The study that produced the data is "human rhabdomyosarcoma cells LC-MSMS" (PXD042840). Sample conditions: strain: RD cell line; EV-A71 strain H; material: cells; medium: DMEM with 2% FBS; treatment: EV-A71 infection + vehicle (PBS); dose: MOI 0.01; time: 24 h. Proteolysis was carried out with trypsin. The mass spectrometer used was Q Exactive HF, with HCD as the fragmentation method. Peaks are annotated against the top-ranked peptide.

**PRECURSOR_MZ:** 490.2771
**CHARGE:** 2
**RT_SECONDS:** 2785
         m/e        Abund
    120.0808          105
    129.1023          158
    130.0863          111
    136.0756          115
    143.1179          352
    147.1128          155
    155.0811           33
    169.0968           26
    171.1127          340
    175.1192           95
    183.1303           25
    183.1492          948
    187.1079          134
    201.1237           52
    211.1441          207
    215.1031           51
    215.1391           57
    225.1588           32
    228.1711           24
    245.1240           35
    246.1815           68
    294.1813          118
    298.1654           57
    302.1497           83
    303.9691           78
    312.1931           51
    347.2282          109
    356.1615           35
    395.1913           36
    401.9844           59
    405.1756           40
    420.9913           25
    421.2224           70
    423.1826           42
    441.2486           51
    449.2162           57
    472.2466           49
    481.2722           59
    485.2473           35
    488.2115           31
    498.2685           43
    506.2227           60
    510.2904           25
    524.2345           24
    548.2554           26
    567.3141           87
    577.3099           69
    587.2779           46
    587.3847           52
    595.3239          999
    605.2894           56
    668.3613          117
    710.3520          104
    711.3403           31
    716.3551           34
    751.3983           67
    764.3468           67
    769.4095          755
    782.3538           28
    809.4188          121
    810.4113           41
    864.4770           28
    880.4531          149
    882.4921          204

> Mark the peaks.
129.1023,y1-18
130.0863,y1-17
136.0756,Y immonium
147.1128,y1
183.1492,a2
201.1237,internal TV
211.1441,b2
215.1391,internal IT
228.1711,y2-18
246.1815,y2
294.1813,b3-18
312.1931,b3
347.2282,y3
481.2722,parent-18^2+
510.2904,y4
567.3141,y5
668.3613,y6
716.3551,b7-18
751.3983,y7-18
769.4095,y7
864.4770,y8-18
882.4921,y8

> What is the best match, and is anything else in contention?
1. PITTGYTVK	confident

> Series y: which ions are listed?
y1, y2, y3, y4, y5, y6, y7 and y8.

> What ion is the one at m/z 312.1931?
m/z 312.1931 is identified as b3, representing the first 3 residues (PIT), charge 1+.

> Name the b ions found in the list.
b2 and b3.